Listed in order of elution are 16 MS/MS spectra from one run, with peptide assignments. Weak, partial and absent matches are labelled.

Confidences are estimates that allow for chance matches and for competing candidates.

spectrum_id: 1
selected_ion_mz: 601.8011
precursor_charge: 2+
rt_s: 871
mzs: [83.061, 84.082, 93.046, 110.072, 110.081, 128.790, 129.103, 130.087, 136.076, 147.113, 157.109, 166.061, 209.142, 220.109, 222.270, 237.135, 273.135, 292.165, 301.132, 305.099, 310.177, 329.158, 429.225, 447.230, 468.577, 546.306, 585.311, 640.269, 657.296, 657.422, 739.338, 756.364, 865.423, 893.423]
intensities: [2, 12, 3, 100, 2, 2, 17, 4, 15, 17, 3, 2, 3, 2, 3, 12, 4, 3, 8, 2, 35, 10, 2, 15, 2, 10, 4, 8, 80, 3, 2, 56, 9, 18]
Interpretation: RGDNVDVHYK
Probability correct: 99%
Matched intensity: 90%
From protein: peptidylprolyl isomerase (SMACR_04446, A0A8S8ZUN0)
Protein positions: 81-90
Annotation: y1 = 147.11, y2 = 310.18, y4 = 546.31, b3 = 329.16, b6 = 657.30, b7 = 756.36, b8 = 893.42, y1-H2O = 129.10, y1-NH3 = 130.09, y2-H2O = 292.17, y3-H2O = 429.23, b6-NH3 = 640.27, b7-NH3 = 739.34, a8 = 865.42, int. VH-CO = 209.14, int. VH = 237.14, int. HY-CO = 273.14, int. HY = 301.13, K-NH3 immonium = 84.08, H immonium = 110.07, Y immonium = 136.08

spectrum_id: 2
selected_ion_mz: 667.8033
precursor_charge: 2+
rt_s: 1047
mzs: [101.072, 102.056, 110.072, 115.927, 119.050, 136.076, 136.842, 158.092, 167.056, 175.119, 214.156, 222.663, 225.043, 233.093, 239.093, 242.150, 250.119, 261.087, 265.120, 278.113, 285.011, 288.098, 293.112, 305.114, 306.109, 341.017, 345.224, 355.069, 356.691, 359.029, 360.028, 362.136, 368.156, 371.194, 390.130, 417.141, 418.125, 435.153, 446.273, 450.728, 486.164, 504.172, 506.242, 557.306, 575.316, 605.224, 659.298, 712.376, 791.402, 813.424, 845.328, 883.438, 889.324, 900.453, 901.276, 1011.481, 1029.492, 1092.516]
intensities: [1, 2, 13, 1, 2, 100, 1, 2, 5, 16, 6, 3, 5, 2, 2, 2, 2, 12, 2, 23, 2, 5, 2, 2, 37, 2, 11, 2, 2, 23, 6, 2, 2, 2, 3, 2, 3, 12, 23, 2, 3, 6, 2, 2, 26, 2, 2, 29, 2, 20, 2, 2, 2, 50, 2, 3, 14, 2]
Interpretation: SSMEEDPLRDR
Probability correct: 80%
Annotation: y1 = 175.12, y7 = 900.45, y7^2 = 450.73, y8 = 1029.49, b3 = 306.11, b4 = 435.15, y1-NH3 = 158.09, y7-NH3 = 883.44, y8-H2O = 1011.48, y8-H2O^2 = 506.24, b3-H2O = 288.10, b4-H2O = 417.14, a3 = 278.11, p-NH3^2 = 659.30, int. MEE = 390.13, E immonium = 102.06

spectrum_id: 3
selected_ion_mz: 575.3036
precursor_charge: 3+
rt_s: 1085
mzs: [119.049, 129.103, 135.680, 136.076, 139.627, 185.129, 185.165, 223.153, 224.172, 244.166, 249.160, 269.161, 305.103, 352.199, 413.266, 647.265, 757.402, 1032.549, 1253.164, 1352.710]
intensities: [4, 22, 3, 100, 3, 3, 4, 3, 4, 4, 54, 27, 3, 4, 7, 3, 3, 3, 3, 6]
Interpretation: none found

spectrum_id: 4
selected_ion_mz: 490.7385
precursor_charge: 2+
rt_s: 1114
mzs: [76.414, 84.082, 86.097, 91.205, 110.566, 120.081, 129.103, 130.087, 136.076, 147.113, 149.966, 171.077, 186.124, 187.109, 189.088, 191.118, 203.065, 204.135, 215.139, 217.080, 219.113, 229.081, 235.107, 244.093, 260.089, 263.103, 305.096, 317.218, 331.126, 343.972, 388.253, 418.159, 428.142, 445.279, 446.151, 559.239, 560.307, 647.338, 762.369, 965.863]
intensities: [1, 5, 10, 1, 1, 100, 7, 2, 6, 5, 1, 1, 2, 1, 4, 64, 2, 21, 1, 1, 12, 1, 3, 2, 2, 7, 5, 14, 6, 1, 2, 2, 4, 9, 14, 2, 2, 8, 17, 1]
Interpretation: AFDSDGAIGK
Probability correct: 99%
Matched intensity: 86%
From protein: Uncharacterized protein (SMACR_04724, A0A8S8ZL00)
Protein positions: 42-51
Annotation: y1 = 147.11, y2 = 204.14, y3 = 317.22, y4 = 388.25, y5 = 445.28, y6 = 560.31, y7 = 647.34, y8 = 762.37, b2 = 219.11, y1-H2O = 129.10, y1-NH3 = 130.09, y2-H2O = 186.12, y2-NH3 = 187.11, a2 = 191.12, int. DS = 203.07, int. FD-CO = 235.11, int. DGA = 244.09, int. SDG = 260.09, int. FD = 263.10, int. SDGA = 331.13, K-NH3 immonium = 84.08, L/I immonium = 86.10, F immonium = 120.08

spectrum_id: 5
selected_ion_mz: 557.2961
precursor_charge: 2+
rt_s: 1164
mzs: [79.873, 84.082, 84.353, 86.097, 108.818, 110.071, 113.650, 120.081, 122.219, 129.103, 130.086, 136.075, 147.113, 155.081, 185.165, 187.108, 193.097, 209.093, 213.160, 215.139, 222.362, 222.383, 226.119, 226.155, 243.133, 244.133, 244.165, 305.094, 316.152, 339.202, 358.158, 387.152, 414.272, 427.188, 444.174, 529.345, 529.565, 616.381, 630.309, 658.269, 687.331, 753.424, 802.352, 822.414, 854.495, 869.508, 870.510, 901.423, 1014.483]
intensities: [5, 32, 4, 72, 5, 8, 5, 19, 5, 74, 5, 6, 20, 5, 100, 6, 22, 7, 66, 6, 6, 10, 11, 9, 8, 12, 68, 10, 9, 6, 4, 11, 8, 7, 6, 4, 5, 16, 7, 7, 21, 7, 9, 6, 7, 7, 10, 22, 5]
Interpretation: VLVDGPSSDPK
Probability correct: 99%
Matched intensity: 66%
From protein: Large ribosomal subunit protein eL14 domain-containing protein (SMACR_01319, A0A8S8ZUU2)
Protein positions: 39-49
Annotation: y1 = 147.11, y2 = 244.17, y6 = 630.31, y7 = 687.33, y8 = 802.35, y9 = 901.42, b2 = 213.16, y1-H2O = 129.10, y1-NH3 = 130.09, y2-H2O = 226.16, a2 = 185.17, int. GP = 155.08, int. PSSD = 387.15, K-NH3 immonium = 84.08, L/I immonium = 86.10

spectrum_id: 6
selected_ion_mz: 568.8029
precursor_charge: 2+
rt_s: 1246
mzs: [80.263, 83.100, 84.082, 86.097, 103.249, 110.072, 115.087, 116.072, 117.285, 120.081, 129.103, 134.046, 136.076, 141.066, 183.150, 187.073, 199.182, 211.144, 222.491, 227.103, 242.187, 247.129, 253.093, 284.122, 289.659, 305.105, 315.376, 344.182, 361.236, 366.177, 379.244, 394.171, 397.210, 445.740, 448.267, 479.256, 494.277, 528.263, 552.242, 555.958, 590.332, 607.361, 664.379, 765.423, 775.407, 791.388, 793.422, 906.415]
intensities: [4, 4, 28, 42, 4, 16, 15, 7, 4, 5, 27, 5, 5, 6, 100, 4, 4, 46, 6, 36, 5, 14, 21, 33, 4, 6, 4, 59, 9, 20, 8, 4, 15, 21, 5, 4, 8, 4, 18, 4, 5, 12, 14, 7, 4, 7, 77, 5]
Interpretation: KLHDLGEPID
Probability correct: 99%
Matched intensity: 79%
From protein: Conidiation-specific protein 6 (SMACR_03185, A0A8S9A3E4)
Protein positions: 159-168
Annotation: y1 = 134.05, y2 = 247.13, y3 = 344.18, b2 = 242.19, b3 = 379.24, b4 = 494.28, b5 = 607.36, b6 = 664.38, b7 = 793.42, b7^2 = 397.21, b8^2 = 445.74, b3-H2O = 361.24, b5-NH3 = 590.33, b7-H2O = 775.41, a7 = 765.42, int. PI-CO = 183.15, int. GE = 187.07, int. PI = 211.14, int. EP = 227.10, int. HD = 253.09, int. GEP = 284.12, int. LHD = 366.18, K-NH3 immonium = 84.08, L/I immonium = 86.10, H immonium = 110.07

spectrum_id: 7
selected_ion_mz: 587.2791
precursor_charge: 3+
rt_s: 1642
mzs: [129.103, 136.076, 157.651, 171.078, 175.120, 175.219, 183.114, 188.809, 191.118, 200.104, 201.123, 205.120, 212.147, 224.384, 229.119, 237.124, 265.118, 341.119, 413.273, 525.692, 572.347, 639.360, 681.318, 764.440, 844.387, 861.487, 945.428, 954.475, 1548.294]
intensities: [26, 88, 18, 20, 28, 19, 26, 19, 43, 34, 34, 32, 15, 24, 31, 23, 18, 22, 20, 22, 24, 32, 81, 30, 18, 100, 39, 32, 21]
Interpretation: no reliable match

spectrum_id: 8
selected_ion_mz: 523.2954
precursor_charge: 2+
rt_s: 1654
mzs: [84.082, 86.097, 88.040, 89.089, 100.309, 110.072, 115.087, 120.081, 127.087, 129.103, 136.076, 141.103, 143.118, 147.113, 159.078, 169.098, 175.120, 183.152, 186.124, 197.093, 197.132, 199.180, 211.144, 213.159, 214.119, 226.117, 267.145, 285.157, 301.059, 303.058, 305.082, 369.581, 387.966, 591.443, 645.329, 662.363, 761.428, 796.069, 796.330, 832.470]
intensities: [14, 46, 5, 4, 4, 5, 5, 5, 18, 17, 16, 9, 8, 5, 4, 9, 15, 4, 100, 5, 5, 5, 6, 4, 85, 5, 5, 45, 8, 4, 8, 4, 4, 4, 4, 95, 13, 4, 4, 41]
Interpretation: no peptide assigned

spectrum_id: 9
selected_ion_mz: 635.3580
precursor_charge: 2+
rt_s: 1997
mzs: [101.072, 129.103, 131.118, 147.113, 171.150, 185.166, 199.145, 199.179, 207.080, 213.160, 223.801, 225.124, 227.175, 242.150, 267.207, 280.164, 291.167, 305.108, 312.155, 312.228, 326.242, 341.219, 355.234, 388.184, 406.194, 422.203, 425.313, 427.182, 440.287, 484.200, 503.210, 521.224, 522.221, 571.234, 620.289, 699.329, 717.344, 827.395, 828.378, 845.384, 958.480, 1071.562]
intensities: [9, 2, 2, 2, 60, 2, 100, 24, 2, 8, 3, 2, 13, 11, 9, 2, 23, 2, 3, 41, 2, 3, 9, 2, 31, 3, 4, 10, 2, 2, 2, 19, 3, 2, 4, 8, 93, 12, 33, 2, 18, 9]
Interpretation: none found

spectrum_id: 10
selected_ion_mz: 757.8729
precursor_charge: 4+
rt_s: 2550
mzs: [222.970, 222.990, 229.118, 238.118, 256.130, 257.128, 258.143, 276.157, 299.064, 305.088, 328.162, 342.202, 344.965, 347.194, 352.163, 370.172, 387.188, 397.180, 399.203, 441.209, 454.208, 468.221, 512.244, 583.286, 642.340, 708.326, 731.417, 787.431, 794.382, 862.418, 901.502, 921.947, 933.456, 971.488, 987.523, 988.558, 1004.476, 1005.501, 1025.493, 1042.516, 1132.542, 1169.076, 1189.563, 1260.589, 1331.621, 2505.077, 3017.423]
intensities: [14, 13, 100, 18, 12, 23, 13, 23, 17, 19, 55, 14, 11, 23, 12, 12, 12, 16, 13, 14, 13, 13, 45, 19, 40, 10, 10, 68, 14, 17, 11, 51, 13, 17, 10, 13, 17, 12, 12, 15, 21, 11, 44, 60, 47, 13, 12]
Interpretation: unidentified

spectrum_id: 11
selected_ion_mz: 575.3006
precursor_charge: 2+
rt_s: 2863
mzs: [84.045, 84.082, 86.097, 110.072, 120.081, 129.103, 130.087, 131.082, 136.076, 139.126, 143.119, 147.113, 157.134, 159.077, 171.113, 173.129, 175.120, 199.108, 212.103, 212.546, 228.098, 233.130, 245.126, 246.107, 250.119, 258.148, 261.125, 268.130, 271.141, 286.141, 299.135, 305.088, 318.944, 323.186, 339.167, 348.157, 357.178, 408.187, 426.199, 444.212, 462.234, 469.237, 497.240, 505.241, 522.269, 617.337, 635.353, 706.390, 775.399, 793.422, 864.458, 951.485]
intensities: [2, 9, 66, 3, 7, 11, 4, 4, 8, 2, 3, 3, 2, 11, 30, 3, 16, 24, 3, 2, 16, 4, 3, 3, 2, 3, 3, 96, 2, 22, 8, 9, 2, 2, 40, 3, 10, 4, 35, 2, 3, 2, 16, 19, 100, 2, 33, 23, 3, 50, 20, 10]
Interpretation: no peptide assigned

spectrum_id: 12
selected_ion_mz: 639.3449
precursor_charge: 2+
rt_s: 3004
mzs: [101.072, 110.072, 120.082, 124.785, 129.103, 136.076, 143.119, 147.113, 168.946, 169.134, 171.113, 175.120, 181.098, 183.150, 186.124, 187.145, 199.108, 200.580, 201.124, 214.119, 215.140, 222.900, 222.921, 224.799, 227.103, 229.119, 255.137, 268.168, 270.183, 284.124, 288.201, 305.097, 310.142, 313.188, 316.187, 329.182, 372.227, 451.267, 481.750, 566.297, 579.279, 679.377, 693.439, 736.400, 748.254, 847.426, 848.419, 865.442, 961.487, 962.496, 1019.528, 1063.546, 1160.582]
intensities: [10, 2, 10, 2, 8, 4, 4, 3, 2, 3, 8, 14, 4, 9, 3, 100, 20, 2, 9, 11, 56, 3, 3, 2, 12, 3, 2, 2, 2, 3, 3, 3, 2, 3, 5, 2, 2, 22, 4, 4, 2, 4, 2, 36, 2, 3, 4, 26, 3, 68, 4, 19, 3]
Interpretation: unidentified

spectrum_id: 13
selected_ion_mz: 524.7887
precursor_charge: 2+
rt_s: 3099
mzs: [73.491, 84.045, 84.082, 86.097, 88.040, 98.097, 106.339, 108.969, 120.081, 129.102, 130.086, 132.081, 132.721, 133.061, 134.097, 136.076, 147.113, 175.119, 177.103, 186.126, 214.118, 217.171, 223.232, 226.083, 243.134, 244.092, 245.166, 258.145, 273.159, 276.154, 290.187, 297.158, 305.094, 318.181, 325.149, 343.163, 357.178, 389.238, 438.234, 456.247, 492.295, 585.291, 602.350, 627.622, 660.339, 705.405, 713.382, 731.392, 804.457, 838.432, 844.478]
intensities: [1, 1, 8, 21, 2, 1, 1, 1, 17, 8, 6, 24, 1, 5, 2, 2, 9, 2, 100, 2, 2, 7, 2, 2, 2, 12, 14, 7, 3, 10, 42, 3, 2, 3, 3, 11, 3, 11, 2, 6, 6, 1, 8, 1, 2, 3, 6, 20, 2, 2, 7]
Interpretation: KEAM[+15.9949]LALEK
Probability correct: 75%
Not ruled out: SSRITDLEK, 5%
Annotation under the best match: y1 = 147.11, y2 = 276.15, y3 = 389.24, b2 = 258.15, b6 = 660.34, y1-H2O = 129.10, y1-NH3 = 130.09, E-H2O immonium = 84.05, K-NH3 immonium = 84.08, L/I immonium = 86.10

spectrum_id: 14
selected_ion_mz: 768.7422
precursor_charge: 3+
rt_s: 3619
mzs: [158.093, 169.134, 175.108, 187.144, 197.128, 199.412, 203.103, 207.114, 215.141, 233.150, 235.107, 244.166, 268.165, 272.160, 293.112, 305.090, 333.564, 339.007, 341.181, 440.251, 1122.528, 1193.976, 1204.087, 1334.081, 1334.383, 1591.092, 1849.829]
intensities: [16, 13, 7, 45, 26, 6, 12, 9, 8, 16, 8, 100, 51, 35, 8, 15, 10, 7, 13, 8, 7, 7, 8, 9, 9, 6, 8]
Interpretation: unassigned

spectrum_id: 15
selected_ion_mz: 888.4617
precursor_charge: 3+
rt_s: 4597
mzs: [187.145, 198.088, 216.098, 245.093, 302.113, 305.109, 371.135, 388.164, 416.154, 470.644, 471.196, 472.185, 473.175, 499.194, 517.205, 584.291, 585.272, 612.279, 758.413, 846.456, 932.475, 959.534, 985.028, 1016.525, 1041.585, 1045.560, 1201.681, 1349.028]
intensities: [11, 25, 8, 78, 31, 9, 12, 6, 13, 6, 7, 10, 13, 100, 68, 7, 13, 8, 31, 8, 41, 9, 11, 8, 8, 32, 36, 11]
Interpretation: unknown

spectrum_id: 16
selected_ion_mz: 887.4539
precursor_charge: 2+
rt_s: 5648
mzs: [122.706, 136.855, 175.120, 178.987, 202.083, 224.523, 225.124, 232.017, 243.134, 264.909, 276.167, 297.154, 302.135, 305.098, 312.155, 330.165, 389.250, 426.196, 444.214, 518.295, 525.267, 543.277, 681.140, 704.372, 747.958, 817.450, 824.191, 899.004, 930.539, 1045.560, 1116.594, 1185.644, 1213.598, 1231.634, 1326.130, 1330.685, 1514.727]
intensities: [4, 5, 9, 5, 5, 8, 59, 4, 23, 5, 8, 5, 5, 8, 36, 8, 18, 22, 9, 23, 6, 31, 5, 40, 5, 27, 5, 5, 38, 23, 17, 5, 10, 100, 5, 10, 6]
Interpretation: none found

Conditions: Material from Sordaria macrospora was analysed. Mycelium (liquid SWG, 4 days) or ascospores (solid SWG, 9-12 days) ground in liquid nitrogen, lysed; 12% SDS-PAGE lanes cut into 6 slices, in-gel digestion, C18 STAGE tips; nanoLC C18 on Q Exactive HF, data-dependent top-10 HCD. Sample details: genotype: wild type; medium: SWG medium. Proteolysis was carried out with trypsin. The mass spectrometer used was Q Exactive HF, with HCD as the fragmentation method.